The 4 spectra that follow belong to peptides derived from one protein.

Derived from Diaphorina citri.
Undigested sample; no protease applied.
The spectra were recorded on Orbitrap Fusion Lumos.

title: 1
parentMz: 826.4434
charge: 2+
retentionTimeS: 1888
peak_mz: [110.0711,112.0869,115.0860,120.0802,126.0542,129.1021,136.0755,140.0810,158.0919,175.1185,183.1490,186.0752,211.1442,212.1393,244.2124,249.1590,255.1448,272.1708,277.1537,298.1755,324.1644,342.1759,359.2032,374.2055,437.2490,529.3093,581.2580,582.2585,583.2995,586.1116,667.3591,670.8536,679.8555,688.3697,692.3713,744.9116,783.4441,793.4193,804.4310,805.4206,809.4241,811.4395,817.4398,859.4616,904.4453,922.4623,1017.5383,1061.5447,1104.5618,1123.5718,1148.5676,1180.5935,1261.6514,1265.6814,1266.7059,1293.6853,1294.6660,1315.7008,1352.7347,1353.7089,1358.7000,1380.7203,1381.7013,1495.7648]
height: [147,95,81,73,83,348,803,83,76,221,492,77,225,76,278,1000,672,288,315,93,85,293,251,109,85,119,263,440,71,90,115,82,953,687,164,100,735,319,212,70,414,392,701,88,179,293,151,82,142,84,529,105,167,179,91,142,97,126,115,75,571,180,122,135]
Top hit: YLPISRETYGISPR
Probability correct: 0.99
Alternatives: none
Peak annotations: 249.1590 is a2; 679.8555 is y12-17^2+; 136.0755 is Y immonium; 817.4398 is p-18^2+; 688.3697 is y12^2+; 255.1448 is y2-17; 1358.7000 is y12-17; 1148.5676 is y10-17; 183.1490 is LP-28 internal; 793.4193 is y7; 277.1537 is b2; 342.1759 is y3-17; 922.4623 is y8; 272.1708 is y2; 359.2032 is y3; 211.1442 is LP internal; 175.1185 is y1; 1380.7203 is b12; 1265.6814 is a11; 904.4453 is y8-18; 1261.6514 is y11-17; 692.3713 is y6; 1293.6853 is b11; 529.3093 is y5; 374.2055 is b3; 1180.5935 is b10; 744.9116 is y13^2+; 112.0869 is R-17 immonium; 298.1755 is PIS internal; 859.4616 is b7; 1123.5718 is b9; 1061.5447 is y9-17; 158.0919 is y1-17; 583.2995 is y10^2+

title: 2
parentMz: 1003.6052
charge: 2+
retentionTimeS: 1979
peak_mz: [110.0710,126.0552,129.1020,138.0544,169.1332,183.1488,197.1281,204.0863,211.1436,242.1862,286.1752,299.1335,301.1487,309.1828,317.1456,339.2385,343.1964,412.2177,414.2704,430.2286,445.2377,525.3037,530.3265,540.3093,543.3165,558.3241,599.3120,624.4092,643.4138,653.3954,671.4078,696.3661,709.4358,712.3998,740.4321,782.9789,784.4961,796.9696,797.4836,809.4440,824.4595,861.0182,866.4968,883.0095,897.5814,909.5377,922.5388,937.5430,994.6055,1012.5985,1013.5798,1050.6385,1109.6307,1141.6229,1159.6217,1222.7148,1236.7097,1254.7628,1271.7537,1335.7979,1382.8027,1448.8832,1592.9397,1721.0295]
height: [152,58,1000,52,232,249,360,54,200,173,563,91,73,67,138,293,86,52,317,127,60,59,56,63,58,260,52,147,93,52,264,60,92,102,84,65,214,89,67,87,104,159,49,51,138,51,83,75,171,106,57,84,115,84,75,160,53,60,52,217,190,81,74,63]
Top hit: LKGSTAILLDKNQPIKPVA
Probability correct: 0.99
Alternatives: none
Peak annotations: 286.1752 is y3; 197.1281 is PV internal; 414.2704 is y4; 339.2385 is PIK internal; 671.4078 is b7; 558.3241 is b6; 183.1488 is PI-28 internal; 169.1332 is PV-28 internal; 1335.7979 is y12; 784.4961 is b8; 211.1436 is PI internal; 1382.8027 is b13; 242.1862 is b2; 994.6055 is y9; 1222.7148 is y11; 861.0182 is b16^2+; 624.4092 is y6; 897.5814 is b9; 317.1456 is GSTA internal; 1109.6307 is y10; 1012.5985 is b10; 643.4138 is a7; 796.9696 is b15^2+; 740.4321 is b14^2+; 1448.8832 is y13; 1592.9397 is b15; 540.3093 is b6-18; 1721.0295 is b16; 530.3265 is a6; 653.3954 is b7-18; 909.5377 is b17^2+; 883.0095 is y17^2+; 866.4968 is y8

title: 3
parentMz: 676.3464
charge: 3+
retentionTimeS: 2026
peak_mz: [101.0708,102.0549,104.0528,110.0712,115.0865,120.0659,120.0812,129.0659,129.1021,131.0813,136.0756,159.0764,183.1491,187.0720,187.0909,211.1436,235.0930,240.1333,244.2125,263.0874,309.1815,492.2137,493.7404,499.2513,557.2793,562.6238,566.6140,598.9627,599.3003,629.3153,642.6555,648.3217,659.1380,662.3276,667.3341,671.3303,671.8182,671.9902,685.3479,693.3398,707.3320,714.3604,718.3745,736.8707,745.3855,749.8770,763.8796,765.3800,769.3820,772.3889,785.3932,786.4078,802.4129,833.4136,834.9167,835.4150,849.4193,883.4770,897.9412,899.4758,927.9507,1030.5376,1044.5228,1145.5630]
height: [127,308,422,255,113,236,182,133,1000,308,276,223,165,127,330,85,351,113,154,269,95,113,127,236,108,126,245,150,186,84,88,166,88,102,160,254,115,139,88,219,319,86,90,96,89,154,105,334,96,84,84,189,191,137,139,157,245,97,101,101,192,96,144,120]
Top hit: MMLKQHLDMIGRNEPIT
Probability correct: 0.99
Alternatives: none
Peak annotations: 104.0528 is M immonium; 235.0930 is a2; 102.0549 is y1-18; 263.0874 is b2; 110.0712 is H immonium; 849.4193 is b14^2+; 499.2513 is b8^2+; 120.0659 is y1; 786.4078 is y7; 101.0708 is Q immonium; 1145.5630 is y10; 897.9412 is b15^2+; 769.3820 is b6; 1030.5376 is y9

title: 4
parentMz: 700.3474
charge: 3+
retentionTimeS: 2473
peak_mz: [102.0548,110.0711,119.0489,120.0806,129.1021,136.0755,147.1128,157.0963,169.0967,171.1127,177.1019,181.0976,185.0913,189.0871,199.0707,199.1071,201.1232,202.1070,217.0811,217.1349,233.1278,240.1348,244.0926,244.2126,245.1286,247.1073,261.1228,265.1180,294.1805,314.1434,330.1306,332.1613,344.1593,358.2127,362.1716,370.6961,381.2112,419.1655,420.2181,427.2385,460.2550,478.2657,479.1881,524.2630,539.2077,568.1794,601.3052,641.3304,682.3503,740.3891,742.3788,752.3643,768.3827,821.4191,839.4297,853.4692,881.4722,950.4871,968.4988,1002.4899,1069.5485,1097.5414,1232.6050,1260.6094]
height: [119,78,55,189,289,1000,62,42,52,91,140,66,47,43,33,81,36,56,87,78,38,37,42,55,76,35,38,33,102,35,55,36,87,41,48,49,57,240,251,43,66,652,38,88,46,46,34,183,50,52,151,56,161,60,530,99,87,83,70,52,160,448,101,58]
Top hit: GFYRPFISEYPTYPSFK
Probability correct: 0.99
Alternatives: none
Peak annotations: 136.0755 is Y immonium; 478.2657 is y4; 839.4297 is y7; 1097.5414 is b9; 129.1021 is y1-18; 420.2181 is y7^2+; 120.0806 is F immonium; 641.3304 is y5; 768.3827 is b6; 1069.5485 is a9; 742.3788 is y6; 177.1019 is a2; 102.0548 is E immonium; 294.1805 is y2; 1232.6050 is a10; 853.4692 is a7; 171.1127 is PT-28 internal; 524.2630 is b4; 217.0811 is SE internal; 344.1593 is YPT-18 internal; 881.4722 is b7; 950.4871 is b8-18; 199.1071 is PT internal; 217.1349 is PF-28 internal; 245.1286 is PF internal; 968.4988 is b8; 460.2550 is y4-18; 181.0976 is PT-18 internal; 147.1128 is y1; 821.4191 is y7-18; 1260.6094 is b10; 381.2112 is y3; 740.3891 is a6; 1002.4899 is y8; 362.1716 is YPT internal; 185.0913 is PS internal; 189.0871 is SE-28 internal; 157.0963 is PS-28 internal; 358.2127 is PFI internal; 233.1278 is YP-28 internal; 261.1228 is YP internal; 201.1232 is IS internal; 332.1613 is PSF internal; 247.1073 is TY-18 internal; 199.0707 is SE-18 internal; 265.1180 is TY internal

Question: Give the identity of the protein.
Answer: Uncharacterized protein LOC103524647 isoform X1 (LOC103524647, A0A1S3DUM4).

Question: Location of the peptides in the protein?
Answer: MMLKQHLDMIGRNEPIT (1-17), LKGSTAILLDKNQPIKPVA (30-48), GFYRPFISEYPTYPSFK (70-86), YLPISRETYGISPR (106-119).

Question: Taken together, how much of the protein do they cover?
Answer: Out of 241 residues, 67; that is 28%.